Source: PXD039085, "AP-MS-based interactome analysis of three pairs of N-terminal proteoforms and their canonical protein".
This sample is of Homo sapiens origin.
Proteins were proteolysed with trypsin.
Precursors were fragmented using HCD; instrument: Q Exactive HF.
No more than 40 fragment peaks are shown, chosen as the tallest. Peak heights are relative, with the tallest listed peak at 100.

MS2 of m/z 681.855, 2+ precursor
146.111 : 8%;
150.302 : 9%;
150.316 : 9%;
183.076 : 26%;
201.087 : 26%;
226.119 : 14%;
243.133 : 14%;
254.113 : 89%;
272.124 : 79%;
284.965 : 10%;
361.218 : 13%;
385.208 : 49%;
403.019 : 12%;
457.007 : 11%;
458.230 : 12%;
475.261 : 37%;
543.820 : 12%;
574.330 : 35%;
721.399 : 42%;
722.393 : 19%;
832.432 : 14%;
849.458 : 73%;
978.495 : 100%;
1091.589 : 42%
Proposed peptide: (ac)-ASALEQFVNSVR (99%)
Modified residues: acetylation on the N-terminus
Theoretical neutral mass: 1361.6939 Da
Explained intensity: 85%
Backbone bonds with an ion: 8 of 11
Protein's organism: Homo sapiens
Observed mass: 1361.695 Da
Order not fixed by the main ion series: A1-S2, S10-R12
What each peak is: 978.495 (y8), 254.113 (b3-H2O), 272.124 (b3), 849.458 (y7), 385.208 (b4), 1091.589 (y9), 721.399 (y6), 475.261 (y4), 574.330 (y5), 201.087 (b2), 183.076 (b2-H2O), 832.432 (y7-NH3), 243.133 (LE internal), 361.218 (y3)